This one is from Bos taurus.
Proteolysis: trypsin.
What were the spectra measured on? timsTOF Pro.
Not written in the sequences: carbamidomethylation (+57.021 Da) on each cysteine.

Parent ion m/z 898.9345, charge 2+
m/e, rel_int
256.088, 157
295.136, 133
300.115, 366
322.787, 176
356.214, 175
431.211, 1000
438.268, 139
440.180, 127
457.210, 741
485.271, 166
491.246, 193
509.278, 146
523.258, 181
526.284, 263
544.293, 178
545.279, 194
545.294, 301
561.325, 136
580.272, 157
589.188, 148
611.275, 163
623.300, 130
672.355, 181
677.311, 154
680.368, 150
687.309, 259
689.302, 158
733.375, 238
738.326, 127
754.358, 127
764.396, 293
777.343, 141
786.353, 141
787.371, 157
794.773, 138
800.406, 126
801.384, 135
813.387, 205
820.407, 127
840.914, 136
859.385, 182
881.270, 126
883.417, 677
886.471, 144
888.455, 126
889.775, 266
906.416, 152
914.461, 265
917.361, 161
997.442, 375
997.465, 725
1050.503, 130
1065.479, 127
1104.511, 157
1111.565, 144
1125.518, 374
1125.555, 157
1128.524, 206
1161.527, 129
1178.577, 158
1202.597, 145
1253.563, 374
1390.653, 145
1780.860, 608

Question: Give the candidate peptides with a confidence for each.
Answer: STELLQQNPVTEYM[Oxidation]K
Conf.: 99%

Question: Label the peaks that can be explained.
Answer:
300.115,b3-H2O
356.214,int(ELL)
431.211,b4
440.180,y3-NH3
457.210,y3
526.284,b5-H2O
544.293,b5
623.300,y5-CH4SO
672.355,b6
687.309,y5
786.353,y6
800.406,b7
883.417,y7
914.461,b8
997.465,y8
1125.518,y9
1253.563,y10